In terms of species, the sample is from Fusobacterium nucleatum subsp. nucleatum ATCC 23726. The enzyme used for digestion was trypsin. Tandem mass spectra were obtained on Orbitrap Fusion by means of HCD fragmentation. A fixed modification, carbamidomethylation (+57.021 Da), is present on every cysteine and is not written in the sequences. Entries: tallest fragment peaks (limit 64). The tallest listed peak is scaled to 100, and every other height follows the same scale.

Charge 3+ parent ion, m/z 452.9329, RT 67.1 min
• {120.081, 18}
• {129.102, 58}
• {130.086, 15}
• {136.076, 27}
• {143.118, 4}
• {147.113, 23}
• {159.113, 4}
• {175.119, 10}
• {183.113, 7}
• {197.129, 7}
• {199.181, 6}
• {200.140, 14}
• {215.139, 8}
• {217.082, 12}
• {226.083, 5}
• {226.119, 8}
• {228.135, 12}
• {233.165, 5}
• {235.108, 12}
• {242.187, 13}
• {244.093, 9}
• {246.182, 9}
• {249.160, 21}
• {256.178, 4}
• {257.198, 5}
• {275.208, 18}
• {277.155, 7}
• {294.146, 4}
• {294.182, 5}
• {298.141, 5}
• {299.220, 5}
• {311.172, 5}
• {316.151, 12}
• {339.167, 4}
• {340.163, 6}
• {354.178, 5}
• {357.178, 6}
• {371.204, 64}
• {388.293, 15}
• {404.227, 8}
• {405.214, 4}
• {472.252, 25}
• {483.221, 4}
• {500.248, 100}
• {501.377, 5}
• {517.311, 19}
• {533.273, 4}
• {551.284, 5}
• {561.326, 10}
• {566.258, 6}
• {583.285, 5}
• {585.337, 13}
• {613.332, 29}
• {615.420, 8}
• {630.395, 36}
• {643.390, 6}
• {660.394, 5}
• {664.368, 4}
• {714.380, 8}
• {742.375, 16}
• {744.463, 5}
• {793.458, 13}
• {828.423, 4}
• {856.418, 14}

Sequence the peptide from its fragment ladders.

In neutral form, the 3+ precursor at m/z 452.9329 has a mass of 1355.777 Da.

y series, reading in from the C-terminus, initial value water plus a proton (19.018):
y1 147.113: +128.095 = K
y2 275.208: +128.095 = K
y3 388.293: +113.085 = L/I
y4 501.377: +113.084 = L/I
y5 615.420: +114.043 = N
y6 744.463: +129.043 = E
Subtract the last y ion from the whole peptide (MH+): 612.32 = a gap (residues unknown)

b series read N-terminus first; origin at a proton (1.007):
b2 256.178: +255.171 = perhaps R + V (order unknown)
b3 371.204: +115.026 = D
b4 500.248: +129.044 = E
b5 613.332: +113.084 = L/I
b6 742.375: +129.043 = E
b7 856.418: +114.043 = N

That gives (255.171 Da)DELENLLKK; these steps do not settle the rest. L = Leu or Ile.

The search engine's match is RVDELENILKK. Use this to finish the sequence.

255.171 = RV (calculated 255.170)
Total: 1355.777 Da calculated, 1355.777 Da from the precursor.

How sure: high
Explained peaks:
120.081 → b2-NH3^2
129.102 → y1-H2O
130.086 → y1-NH3
147.113 → y1
200.140 → int NI-CO
226.083 → int EN-H2O
228.135 → int NI
242.187 → int LK
244.093 → int EN
256.178 → b2
257.198 → y2-H2O
275.208 → y2
339.167 → int LEN-H2O
354.178 → b3-NH3
357.178 → int LEN
371.204 → b3
388.293 → y3
472.252 → a4
483.221 → b4-NH3
500.248 → b4
501.377 → y4
585.337 → a5
613.332 → b5
615.420 → y5
714.380 → a6
742.375 → b6
744.463 → y6
828.423 → a7
856.418 → b7